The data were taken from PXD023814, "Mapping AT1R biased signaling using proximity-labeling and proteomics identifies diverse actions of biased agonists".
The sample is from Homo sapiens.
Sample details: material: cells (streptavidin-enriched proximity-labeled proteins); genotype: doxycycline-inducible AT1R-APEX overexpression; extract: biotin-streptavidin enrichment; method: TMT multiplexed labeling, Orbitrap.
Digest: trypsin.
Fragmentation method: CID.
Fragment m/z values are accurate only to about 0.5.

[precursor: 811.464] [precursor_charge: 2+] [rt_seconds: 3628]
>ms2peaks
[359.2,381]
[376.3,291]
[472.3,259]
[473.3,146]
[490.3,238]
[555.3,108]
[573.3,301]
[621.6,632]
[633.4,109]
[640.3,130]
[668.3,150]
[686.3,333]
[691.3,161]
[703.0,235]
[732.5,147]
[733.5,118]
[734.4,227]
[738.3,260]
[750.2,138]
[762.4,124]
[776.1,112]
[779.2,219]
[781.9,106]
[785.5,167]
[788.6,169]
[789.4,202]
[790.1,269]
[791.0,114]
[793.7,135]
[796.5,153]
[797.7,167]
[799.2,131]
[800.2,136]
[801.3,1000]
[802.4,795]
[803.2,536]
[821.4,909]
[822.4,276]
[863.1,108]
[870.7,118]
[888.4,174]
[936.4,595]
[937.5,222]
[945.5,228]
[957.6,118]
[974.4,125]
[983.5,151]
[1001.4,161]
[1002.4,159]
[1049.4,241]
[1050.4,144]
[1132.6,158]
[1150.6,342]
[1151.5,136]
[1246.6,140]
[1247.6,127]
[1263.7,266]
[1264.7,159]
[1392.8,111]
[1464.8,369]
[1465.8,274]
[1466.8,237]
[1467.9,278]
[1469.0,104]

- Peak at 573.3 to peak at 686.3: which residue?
  Observed difference: 113.0. Matching residue: leucine or isoleucine (L/I). Residue mass: 113.1.

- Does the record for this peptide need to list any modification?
  Yes. To report: a TMT 6/10/11-plex tag on the N-terminus and a TMT 6/10/11-plex tag on K10.

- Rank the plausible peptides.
  (+229.16)-ELTIDSIMNK(+229.16)
Est. probability: 99%

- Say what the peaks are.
    376.3 y1
  490.3 y2
  734.4 y4
  821.4 y5
  936.4 y6
  1150.6 y8
  1263.7 y9
  359.2 b1
  472.3 b2
  573.3 b3
  686.3 b4
  801.3 b5
  888.4 b6
  1001.4 b7
  1132.6 b8
  1246.6 b9
  555.3 b3-H2O
  983.5 b7-H2O
  822.4 y5 iso1
  937.5 y6 iso1
  1151.5 y8 iso1
  1247.6 b9 iso1
  1264.7 y9 iso1

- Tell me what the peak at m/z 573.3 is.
  Peak at m/z 573.3, assigned b3: the first 3 residues (ELT), charge 1+.

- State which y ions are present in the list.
  y1, y2, y4, y5, y6, y8 and y9.